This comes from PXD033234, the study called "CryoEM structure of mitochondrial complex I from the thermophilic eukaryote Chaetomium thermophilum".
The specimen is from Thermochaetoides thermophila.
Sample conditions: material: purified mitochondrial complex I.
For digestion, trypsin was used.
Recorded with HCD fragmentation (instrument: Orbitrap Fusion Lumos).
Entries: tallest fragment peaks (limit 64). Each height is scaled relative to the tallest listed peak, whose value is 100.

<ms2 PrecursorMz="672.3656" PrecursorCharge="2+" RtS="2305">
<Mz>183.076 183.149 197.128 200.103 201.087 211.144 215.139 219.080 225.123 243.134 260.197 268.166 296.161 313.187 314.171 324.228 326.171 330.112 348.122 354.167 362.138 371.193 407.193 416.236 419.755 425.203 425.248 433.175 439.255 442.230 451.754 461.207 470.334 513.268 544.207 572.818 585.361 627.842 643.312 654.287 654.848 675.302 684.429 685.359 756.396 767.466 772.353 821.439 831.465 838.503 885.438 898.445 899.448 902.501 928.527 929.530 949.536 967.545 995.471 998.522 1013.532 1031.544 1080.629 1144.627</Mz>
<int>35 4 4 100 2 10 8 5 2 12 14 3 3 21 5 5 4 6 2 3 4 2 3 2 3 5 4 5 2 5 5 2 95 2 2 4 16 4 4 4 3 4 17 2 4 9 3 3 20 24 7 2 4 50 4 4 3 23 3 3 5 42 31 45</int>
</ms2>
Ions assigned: 183.076 is b2-NH3; 183.149 is internal-PL-CO; 200.103 is b2; 201.087 is internal-EA; 211.144 is internal-PL; 215.139 is internal-LE-CO; 219.080 is internal-AM[+15.9949]; 225.123 is internal-LE-H2O; 243.134 is internal-LE; 260.197 is y2; 296.161 is b3-NH3; 313.187 is b3; 314.171 is internal-LEA; 324.228 is internal-PLI; 326.171 is internal-DPL; 330.112 is internal-EAM[+15.9949]-H2O; 348.122 is internal-EAM[+15.9949]; 362.138 is internal-M[+15.9949]VD; 371.193 is internal-QLE; 416.236 is y7 2+; 419.755 is y8-CH4SO 2+; 425.203 is b4-NH3; 433.175 is internal-AM[+15.9949]VD; 439.255 is internal-DPLI; 442.230 is b4; 451.754 is y8 2+; 461.207 is internal-LEAM[+15.9949]; 470.334 is y4; 513.268 is b5; 572.818 is y10 2+; 585.361 is y5; 627.842 is y11-H2O 2+; 684.429 is y6; 767.466 is y7-CH4SO; 831.465 is y7; 838.503 is y8-CH4SO; 902.501 is y8; 967.545 is y9-CH4SO; 1013.532 is y9-H2O; 1031.544 is y9; 1080.629 is y10-CH4SO; 1144.627 is y10
Peptide: AQLEAM[+15.9949]VDPLIK
Reliability: high, 99%
Formula: C59H102N14O19S
Error: +0.0 ppm
Bond coverage: 8 of 11
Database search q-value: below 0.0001
Protein match: Iron-sulfur cluster biogenesis chaperone, mitochondrial (CTHT_0033740, G0S5V3)
Species: Chaetomium thermophilum
Measured neutral mass: 1342.717 Da